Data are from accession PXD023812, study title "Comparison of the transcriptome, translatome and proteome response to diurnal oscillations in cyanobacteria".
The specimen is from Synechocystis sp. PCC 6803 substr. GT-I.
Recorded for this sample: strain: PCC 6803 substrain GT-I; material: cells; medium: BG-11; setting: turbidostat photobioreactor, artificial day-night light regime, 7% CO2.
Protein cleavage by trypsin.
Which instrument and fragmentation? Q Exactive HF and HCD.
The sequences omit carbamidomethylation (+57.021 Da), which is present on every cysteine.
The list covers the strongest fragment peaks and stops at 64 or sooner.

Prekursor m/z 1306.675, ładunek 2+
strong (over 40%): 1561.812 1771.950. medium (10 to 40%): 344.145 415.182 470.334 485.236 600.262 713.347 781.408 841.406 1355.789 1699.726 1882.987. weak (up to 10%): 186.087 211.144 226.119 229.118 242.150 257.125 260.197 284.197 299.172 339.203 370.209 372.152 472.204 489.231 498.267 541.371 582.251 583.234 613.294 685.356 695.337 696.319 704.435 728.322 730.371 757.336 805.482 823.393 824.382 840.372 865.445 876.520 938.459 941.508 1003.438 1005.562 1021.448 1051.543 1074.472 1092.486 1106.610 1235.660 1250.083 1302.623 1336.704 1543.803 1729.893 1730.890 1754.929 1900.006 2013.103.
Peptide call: DLDAGQLQPIPQTETEATYAPLLK (99%)
Chemical formula: C116H186N28O40
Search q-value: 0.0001
Protein match: Methionyl-tRNA formyltransferase (fmt, Q55163)
Protein positions: 185-208
Order not shown by the fragments: D1-L2, P11-Q12, P21-L22, L23-K24
Assigned peaks: [(260.197, "y_2"), (470.334, "y_4"), (541.371, "y_5"), (704.435, "y_6"), (805.482, "y_7"), (876.520, "y_8"), (1005.562, "y_9"), (1106.610, "y_10"), (1235.660, "y_11"), (1336.704, "y_12"), (1561.812, "y_14"), (781.408, "y_14^2"), (1771.950, "y_16"), (1900.006, "y_17"), (2013.103, "y_18"), (229.118, "b_2"), (344.145, "b_3"), (415.182, "b_4"), (472.204, "b_5"), (600.262, "b_6"), (713.347, "b_7"), (841.406, "b_8"), (938.459, "b_9"), (1051.543, "b_10"), (1543.803, "y_14-H2O"), (1754.929, "y_16-NH3"), (1882.987, "y_17-NH3"), (941.508, "y_17-H2O^2"), (582.251, "b_6-H2O"), (583.234, "b_6-NH3"), (695.337, "b_7-H2O"), (696.319, "b_7-NH3"), (823.393, "b_8-H2O"), (824.382, "b_8-NH3"), (685.356, "a_7"), (186.087, "int GQ"), (211.144, "int PI"), (226.119, "int QP"), (242.150, "int QL"), (257.125, "int AGQ"), (299.172, "int GQL"), (339.203, "int LQP"), (370.209, "int QLQ"), (372.152, "int DAGQ")]